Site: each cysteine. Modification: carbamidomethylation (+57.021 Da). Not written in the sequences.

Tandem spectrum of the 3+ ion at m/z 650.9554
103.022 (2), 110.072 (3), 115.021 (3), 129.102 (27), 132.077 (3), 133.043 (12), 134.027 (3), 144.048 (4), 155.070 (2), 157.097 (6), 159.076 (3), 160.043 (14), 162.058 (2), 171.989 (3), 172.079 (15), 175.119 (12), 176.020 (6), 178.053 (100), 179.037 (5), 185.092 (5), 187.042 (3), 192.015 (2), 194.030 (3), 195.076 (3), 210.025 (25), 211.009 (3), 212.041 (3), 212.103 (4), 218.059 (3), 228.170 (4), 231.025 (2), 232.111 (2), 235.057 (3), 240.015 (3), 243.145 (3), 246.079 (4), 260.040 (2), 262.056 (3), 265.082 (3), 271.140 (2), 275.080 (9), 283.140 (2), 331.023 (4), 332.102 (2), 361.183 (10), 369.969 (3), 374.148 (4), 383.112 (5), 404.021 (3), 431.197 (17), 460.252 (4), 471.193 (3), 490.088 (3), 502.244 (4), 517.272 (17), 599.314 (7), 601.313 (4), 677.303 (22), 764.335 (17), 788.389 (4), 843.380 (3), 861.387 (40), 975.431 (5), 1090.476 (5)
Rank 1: VKNCVGTGCNPSCGVGER
Conf.: 99%
Mods: only the fixed ones
Error: -3.2 ppm
Measured neutral mass: 1949.844 Da
Order not fixed by the main ion series: V1-K2, N3-C4, G6-C9, G16-E17
Peaks accounted for:
- imm C(cam), 133.043
- y1, 175.119
- b2, 228.170
- GCN internal, 332.102
- y3, 361.183
- NCV internal, 374.148
- y8++, 431.197
- y4, 460.252
- b4, 502.244
- y5, 517.272
- b5, 601.313
- y6, 677.303
- y7, 764.335
- y8-H2O, 843.380
- y8, 861.387
- y9, 975.431
- b10, 1090.476

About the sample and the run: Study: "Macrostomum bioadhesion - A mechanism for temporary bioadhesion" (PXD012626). This one is from Macrostomum lignano. Experimental condition: strain: DV1; material: adhesive footprints. The peptides come from proteins digested with trypsin. Instrument: Q Exactive, HCD.